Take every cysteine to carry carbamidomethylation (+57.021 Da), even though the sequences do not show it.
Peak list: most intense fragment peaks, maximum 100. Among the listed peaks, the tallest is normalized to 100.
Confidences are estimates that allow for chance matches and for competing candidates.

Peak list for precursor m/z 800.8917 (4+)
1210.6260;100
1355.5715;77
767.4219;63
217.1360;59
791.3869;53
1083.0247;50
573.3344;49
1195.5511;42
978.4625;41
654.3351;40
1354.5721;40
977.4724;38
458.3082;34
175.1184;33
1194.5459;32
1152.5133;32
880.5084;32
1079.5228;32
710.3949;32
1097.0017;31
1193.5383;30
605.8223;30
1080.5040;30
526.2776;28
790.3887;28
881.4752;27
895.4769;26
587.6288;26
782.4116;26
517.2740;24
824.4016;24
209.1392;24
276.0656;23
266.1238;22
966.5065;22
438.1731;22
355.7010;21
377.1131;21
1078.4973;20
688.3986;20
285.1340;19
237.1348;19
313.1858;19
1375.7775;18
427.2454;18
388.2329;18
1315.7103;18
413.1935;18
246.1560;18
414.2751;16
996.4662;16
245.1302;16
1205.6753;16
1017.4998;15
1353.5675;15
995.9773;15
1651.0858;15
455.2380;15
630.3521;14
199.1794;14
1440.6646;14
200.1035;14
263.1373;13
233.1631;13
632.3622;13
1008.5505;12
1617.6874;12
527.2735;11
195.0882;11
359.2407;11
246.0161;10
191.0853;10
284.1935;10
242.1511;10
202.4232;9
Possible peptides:
#1 LFGHAQLIQSDDDIGDHQPFANAHDVLAR (99%)
Chemical formula: C140H210N42O45 | Protein match: Transmembrane protein 9B (TMEM9B, Q9NQ34) | Protein positions: 133-161 | Species: Homo sapiens
Interpreted peaks: 175.12 y1, 233.16 a2, 246.16 y2, 266.12 GHA internal, 313.19 AQL internal, 355.70 y6++, 359.24 y3, 413.19 FGHA internal, 427.25 a4, 438.17 GDHQ internal, 455.24 b4, 458.31 y4, 526.28 b5, 573.33 y5, 587.63 y16+++, 605.82 b11++, 654.34 b6, 710.39 y6, 767.42 b7, 824.40 y15++, 880.51 b8, 895.48 y8, 966.51 y9, 995.98 b18++, 1008.55 b9, 1097.00 y20++, 1152.51 y21-NH3++, 1210.63 b11, 1440.66 b13

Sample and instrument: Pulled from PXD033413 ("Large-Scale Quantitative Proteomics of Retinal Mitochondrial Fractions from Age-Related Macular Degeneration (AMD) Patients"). The sample derives from Homo sapiens. Enzyme used for proteolysis: trypsin. Instrument: Orbitrap Fusion Lumos.